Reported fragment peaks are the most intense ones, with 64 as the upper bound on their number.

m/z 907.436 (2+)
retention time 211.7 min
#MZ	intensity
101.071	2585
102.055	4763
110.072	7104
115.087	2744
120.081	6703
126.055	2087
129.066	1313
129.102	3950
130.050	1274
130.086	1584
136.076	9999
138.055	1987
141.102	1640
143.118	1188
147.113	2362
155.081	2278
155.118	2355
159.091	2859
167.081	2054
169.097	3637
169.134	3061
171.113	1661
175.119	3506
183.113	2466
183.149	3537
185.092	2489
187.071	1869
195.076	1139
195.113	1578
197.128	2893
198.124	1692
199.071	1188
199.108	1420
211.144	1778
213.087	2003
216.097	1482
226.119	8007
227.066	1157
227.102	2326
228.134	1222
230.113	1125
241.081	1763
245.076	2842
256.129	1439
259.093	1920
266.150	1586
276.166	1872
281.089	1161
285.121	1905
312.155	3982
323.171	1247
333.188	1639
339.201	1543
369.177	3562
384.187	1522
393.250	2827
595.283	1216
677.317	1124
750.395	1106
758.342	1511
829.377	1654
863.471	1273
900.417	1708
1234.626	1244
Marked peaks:
147.113 y1 +K
393.250 y3 +FV
750.395 y6 +EEV
863.471 y7 +L
1234.626 y10 +NQE
281.089 b2 +S(+79.97)L
129.102 y1-18
130.086 y1-17
183.113 b2-98
312.155 b3-98
369.177 b4-98
101.071 imm. Q
102.055 imm. E
120.081 imm. F
Best candidate: S(+79.97)LEGLNQELEEVFVK
Assignment confidence: very high
Alternatives: none found
Elemental formula: C77H125N18O30P; Cleavages seen: 6 of 14; Protein match: Protein FAM117A (FAM117A, Q9C073); Taxon: Homo sapiens; Neutral mass: 1812.857 Da; Order not fixed by the main ion series: S1-L2, E3-L5, N6-E8, E10-V12, F13-V14

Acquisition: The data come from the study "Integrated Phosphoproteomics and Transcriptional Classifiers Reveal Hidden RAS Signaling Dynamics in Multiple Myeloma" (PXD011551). The sample analysed here came from Homo sapiens. Sample conditions: health: multiple myeloma; strain: AMO-1; extract: phosphopeptide enrichment (Fe3+-IMAC). The sample was digested using trypsin. The fragmentation method was HCD, and the measurements were made on Q Exactive Plus.